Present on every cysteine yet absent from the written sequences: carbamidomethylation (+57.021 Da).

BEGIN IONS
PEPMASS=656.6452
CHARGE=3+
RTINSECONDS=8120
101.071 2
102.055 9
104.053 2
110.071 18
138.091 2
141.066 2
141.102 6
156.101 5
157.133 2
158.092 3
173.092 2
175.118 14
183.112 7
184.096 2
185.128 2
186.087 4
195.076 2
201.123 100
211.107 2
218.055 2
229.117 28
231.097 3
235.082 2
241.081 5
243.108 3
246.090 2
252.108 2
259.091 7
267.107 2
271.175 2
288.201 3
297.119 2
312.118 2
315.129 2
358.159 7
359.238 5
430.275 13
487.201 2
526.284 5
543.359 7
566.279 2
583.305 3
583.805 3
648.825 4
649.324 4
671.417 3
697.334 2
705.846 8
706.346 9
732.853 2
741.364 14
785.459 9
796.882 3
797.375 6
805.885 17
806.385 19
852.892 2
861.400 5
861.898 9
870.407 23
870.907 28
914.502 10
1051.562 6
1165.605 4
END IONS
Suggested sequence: DLEEANMNHENQLAAIR
Posterior probability: 99%
PTMs: none; Molecular formula: C80H130N26O30S; Monoisotopic mass: 1966.9167 Da; Precursor mass error: -1.5 ppm; Bonds covered: 15 of 16; Order taken from the database: D1-L2
Annotation:
101.071	imm(Q)
102.055	imm(E)
104.053	imm(M)
110.071	imm(H)
157.133	int. LA-CO
158.092	y1-NH3
175.118	y1
185.128	int. LA
186.087	int. AN
201.123	a2
211.107	b2-H2O
229.117	b2
231.097	int. EE-CO
241.081	int. EE-H2O
243.108	int. NQ
246.090	int. NM
252.108	int. NH
259.091	int. EE
267.107	int. HE
271.175	y2-NH3
288.201	y2
297.119	int. EAN-H2O
315.129	int. EAN
358.159	b3
359.238	y3
430.275	y4
487.201	b4
526.284	y9 2+
543.359	y5
583.305	y10 2+
583.805	y10 2+ isotope
648.825	y11 2+
649.324	y11 2+ isotope
671.417	y6
697.334	y12-NH3 2+
705.846	y12 2+
706.346	y12 2+ isotope
732.853	y13-NH3 2+
741.364	y13 2+
785.459	y7
796.882	y14-H2O 2+
797.375	y14-NH3 2+
805.885	y14 2+
806.385	y14 2+ isotope
861.400	y15-H2O 2+
861.898	y15-NH3 2+
870.407	y15 2+
870.907	y15 2+ isotope
914.502	y8
1051.562	y9
1165.605	y10

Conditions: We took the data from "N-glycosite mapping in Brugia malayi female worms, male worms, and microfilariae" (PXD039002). The sample was obtained from Brugia malayi. Recorded for this sample: material: whole worms; time: adult male; treatment: PNGase F deglycosylation in 18O water; extract: total tryptic peptides (no enrichment). The proteins underwent trypsin digestion. Acquisition instrument: Q Exactive.